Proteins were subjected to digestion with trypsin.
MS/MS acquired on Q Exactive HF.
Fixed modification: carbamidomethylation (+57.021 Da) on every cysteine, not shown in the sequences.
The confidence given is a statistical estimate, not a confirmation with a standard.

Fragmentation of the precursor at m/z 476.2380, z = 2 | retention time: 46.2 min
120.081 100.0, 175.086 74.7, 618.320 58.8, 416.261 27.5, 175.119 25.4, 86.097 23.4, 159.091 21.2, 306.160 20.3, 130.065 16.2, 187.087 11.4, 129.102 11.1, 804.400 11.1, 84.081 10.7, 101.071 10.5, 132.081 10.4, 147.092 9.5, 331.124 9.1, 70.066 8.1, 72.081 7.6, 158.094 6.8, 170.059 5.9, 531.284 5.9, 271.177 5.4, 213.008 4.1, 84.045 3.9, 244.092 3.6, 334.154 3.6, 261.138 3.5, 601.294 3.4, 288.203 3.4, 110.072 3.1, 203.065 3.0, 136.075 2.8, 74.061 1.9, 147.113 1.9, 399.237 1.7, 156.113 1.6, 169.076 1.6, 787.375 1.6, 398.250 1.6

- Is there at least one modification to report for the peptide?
  Nope.

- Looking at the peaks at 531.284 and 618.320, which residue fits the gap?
  The spacing comes out at 87.036. That corresponds to serine (S), residue mass 87.032.

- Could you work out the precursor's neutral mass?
  950.461 Da, which is the difference m/z − 1.00728 multiplied by 2.

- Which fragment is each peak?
  Imm-Q-NH3 (84.045), Imm-L/I (86.097), Imm-Q (101.071), Imm-F (120.081), y1-NH3 (158.094), Imm-W (159.091), y1 (175.119), int(SD) (203.065), int(DQ) (244.092), y2-NH3 (271.177), y2 (288.203), a2 (306.160), int(SDQ) (331.124), b2 (334.154), y3-H2O (398.250), y3-NH3 (399.237), y3 (416.261), y4 (531.284), y5-NH3 (601.294), y5 (618.320), y6-NH3 (787.375), y6 (804.400)

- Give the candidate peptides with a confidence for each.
  FWSDQIR 99%

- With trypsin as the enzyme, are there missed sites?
  The peptide contains none.

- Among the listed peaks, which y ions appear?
  y1, y2, y3, y4, y5 and y6.

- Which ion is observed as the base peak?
  The peak at m/z 120.081 is the ion Imm-F, which here means the immonium ion of phenylalanine.